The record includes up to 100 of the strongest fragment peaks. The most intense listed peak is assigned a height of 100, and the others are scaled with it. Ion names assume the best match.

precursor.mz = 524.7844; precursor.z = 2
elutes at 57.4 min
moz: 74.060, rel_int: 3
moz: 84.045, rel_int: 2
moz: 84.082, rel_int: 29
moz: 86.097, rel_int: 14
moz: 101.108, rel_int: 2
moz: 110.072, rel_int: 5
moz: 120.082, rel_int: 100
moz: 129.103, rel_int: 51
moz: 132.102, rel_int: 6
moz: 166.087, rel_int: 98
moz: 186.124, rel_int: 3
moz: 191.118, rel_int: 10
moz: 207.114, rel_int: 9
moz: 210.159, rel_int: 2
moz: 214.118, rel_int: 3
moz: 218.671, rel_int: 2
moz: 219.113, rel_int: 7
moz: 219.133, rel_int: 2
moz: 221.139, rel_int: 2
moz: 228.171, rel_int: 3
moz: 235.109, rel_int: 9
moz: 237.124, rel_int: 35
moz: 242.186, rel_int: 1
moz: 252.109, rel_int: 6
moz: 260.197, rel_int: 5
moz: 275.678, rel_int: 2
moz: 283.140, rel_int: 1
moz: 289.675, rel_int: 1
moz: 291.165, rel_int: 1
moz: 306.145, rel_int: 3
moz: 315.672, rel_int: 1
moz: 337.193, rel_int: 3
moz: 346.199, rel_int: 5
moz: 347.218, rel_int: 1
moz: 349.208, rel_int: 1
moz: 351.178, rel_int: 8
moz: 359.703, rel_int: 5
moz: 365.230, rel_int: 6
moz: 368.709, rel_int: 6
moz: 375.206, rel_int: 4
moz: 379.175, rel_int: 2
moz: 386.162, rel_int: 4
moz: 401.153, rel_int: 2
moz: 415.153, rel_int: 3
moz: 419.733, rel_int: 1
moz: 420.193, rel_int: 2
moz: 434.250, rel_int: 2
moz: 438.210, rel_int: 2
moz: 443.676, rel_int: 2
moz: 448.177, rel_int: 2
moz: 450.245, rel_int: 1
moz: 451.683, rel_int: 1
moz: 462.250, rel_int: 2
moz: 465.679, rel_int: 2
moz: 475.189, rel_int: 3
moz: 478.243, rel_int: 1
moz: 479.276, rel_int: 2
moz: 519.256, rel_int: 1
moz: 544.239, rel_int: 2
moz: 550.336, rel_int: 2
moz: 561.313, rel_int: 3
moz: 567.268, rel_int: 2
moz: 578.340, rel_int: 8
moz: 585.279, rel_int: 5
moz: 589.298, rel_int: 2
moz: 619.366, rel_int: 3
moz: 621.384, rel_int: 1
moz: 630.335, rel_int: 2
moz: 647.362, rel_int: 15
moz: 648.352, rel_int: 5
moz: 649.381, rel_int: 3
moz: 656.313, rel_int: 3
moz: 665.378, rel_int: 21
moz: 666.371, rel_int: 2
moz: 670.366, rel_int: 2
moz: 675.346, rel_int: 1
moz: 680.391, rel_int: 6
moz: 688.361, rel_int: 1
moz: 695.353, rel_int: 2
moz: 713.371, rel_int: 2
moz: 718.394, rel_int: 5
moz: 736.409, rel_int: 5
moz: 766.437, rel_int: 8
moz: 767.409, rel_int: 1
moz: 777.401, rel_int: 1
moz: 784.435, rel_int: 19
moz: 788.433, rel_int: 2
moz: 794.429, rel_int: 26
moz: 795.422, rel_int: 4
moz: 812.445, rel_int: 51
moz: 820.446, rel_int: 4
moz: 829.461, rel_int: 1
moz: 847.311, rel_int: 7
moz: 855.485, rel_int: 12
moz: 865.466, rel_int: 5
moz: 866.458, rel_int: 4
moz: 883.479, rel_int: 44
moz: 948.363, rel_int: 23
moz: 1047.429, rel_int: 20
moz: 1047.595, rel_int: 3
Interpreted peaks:
m/z 120.082: Imm-F
m/z 166.087: y1
m/z 812.445: b7
m/z 883.479: b8
m/z 237.124: y2
m/z 84.082: Imm-K-NH3
m/z 794.429: b7-H2O
m/z 665.378: b6
m/z 647.362: b6-H2O
m/z 855.485: a8
m/z 207.114: int SF-CO
m/z 235.109: int SF
m/z 351.178: int VHN
m/z 578.340: b5
m/z 219.113: y2-H2O
m/z 252.109: int HN
m/z 365.230: b3
m/z 110.072: Imm-H
m/z 648.352: b6-NH3
m/z 865.466: b8-H2O
m/z 795.422: b7-NH3
m/z 866.458: b8-NH3
m/z 561.313: b5-NH3
m/z 214.118: int NV
m/z 306.145: int SFA
m/z 186.124: int NV-CO
m/z 228.171: b2
m/z 438.210: int HNVS
m/z 462.250: b4-NH3
m/z 101.108: a1
m/z 210.159: b2-H2O
m/z 479.276: b4
m/z 347.218: b3-H2O
m/z 450.245: int VHNV
m/z 289.675: b5^2
Top candidate: KVHNVSFAF
Probability correct: 0.99
Modified residues: none
Bond coverage: 7 of 8
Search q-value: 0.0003
Species: Homo sapiens
Order taken from the database: K1-V2

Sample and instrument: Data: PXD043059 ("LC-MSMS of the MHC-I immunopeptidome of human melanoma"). organism=Homo sapiens. Enzyme field: none; sample not digested. Measured on orbitrap.